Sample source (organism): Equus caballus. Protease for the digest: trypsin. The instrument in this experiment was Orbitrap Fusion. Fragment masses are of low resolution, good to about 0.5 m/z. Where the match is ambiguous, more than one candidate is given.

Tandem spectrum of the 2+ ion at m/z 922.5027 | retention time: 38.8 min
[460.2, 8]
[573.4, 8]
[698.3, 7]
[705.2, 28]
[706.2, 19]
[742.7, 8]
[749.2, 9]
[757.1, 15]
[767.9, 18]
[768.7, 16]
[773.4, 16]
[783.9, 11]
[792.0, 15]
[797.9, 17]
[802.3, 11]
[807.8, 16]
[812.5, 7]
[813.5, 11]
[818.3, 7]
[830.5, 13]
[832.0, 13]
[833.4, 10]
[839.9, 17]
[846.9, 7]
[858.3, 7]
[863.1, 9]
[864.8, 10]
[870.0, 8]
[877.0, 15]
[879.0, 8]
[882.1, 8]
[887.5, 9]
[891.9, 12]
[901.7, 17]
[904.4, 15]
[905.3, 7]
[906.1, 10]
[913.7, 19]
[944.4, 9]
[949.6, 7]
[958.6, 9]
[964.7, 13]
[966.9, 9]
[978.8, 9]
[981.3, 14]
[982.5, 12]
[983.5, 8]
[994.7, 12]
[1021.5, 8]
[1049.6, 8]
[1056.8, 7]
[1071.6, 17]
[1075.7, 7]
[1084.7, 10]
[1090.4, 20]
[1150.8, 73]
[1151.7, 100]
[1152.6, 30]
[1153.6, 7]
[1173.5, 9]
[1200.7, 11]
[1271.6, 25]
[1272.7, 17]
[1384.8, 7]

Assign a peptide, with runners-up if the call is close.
{"DSEQIAELKQELVTLK": "99%"}

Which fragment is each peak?
460.2 is y4, 573.4 is y5, 757.1 is y13^2+, 773.4 is b7, 830.5 is y7, 858.3 is a8, 913.7 is precursor-H2O^2+, 958.6 is y8, 1071.6 is y9, 1200.7 is y10, 1271.6 is b11, 1272.7 is b11 13C

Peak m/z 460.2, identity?
m/z 460.2, ion y4, the last 4 residues (VTLK), charge 1+.

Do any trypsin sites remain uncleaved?
n = 1; after K9.

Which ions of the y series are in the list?
y4, y5, y7, y8, y9, y10 and y13.